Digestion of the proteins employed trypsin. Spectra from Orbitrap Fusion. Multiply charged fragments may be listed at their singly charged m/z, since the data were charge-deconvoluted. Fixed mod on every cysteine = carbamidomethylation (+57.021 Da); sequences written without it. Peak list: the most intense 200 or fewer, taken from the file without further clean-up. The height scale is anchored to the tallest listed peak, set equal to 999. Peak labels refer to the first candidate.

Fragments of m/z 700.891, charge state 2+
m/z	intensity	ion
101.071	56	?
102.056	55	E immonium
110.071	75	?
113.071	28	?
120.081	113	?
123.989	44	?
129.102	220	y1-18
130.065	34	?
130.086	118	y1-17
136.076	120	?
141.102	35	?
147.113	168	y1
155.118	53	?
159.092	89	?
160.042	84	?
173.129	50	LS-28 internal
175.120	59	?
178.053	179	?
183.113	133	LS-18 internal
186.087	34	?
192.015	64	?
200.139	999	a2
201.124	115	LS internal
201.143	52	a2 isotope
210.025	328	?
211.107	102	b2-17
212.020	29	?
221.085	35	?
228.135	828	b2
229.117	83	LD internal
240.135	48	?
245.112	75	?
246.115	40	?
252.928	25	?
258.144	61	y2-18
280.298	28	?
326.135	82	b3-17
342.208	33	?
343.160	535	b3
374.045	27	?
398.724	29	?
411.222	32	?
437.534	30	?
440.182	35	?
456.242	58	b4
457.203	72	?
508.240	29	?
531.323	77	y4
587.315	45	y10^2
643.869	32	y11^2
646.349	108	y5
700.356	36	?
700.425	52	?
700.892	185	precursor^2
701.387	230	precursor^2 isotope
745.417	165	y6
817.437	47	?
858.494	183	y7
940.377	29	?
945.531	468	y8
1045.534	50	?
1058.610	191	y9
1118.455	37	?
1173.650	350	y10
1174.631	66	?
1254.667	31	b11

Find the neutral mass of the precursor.
The value is 1399.767 Da, the product of (m/z − 1.00728) and 2.

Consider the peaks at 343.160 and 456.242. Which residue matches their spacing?
Subtraction gives 113.082, which matches the residue mass of leucine or isoleucine (L/I) (113.084).

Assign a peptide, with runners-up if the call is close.
NLDLSLVDRVEK
Probability correct: 99%
Close rivals: none

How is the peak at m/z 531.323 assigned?
Peak at m/z 531.323, assigned y4: the last 4 residues (RVEK), charge 1+.